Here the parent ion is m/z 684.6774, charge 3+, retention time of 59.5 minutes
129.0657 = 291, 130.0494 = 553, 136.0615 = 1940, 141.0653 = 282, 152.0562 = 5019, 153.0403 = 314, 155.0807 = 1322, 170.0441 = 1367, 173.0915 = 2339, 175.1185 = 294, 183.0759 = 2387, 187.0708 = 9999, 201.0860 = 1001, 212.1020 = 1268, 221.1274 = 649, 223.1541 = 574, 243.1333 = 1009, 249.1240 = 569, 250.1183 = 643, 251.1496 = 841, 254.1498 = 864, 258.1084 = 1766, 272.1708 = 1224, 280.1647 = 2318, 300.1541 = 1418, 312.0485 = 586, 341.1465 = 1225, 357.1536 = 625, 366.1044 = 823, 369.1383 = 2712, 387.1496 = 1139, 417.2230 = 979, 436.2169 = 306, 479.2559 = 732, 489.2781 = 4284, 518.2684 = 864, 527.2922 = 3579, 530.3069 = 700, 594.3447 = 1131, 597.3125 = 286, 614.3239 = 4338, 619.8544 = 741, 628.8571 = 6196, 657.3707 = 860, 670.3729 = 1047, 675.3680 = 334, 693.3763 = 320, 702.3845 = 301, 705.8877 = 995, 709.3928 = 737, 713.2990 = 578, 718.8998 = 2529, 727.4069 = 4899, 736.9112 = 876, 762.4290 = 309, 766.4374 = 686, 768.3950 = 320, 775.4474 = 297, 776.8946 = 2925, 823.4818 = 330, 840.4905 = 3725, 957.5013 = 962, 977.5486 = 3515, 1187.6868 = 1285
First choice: EAGELPTS(ph)PLHLLSPGTPR, confident
Error: +0.7 ppm; Matched intensity: 67%; Order not fixed by the main ion series: E1-A2, P6-S8, P9-L10, P15-T17
Explained peaks: 175.1185 (y1), 272.1708 (y2), 527.2922 (y5), 614.3239 (y6), 727.4069 (y7), 840.4905 (y8), 977.5486 (y9), 489.2781 (y9^2), 1187.6868 (y11), 594.3447 (y11^2), 776.8946 (y14^2), 201.0860 (b2), 258.1084 (b3), 387.1496 (b4), 709.3928 (y7-H2O), 628.8571 (y12-H3PO4^2), 183.0759 (b2-H2O), 369.1383 (b4-H2O), 173.0915 (a2), 129.0657 (int(AG)), 155.0807 (int(PG)), 187.0708 (int(GE)), 223.1541 (int(LH-CO)), 243.1333 (int(EL)), 251.1496 (int(LH)), 300.1541 (int(GEL)), 366.1044 (int(PTS(ph))), 713.2990 (int(PTS(ph)PLH))

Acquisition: Sample source (organism): Homo sapiens. Experimental condition: material: cancer cell line. Digestion was done with trypsin. Note that the data were acquired on Q Exactive Plus with HCD fragmentation.